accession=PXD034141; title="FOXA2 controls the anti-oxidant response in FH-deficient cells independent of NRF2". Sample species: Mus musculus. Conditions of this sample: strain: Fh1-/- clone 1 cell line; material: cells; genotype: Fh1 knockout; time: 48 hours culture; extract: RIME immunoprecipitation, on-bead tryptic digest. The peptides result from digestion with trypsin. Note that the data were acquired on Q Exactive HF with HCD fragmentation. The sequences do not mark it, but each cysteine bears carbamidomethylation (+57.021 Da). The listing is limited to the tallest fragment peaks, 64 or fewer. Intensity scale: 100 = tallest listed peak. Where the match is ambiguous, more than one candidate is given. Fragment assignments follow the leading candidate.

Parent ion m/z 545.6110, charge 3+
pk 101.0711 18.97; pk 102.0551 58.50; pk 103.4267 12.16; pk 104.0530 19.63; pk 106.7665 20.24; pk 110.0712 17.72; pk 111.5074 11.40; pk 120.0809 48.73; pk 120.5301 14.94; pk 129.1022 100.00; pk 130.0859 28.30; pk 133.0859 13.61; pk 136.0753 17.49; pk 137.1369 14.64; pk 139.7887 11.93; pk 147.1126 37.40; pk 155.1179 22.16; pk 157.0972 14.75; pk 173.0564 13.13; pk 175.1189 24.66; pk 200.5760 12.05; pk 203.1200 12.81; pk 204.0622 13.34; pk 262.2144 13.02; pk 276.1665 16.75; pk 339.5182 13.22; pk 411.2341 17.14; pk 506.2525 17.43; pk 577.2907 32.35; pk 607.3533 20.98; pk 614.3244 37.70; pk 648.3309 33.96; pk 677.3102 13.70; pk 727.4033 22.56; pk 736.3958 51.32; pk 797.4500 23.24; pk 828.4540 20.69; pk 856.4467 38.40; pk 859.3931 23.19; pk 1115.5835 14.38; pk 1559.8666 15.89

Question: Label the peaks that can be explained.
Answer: imm Q = 101.0711 | imm E = 102.0551 | imm M = 104.0530 | y1 = 175.1189 | y2 = 276.1665 | y4 = 506.2525 | y5 = 577.2907 | b5 = 614.3244 | y6 = 648.3309 | b6 = 727.4033 | a7 = 828.4540 | b7 = 856.4467

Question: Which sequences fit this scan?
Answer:
1) RLQSEIEMAATETR [99%]

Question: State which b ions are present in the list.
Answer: b5, b6 and b7.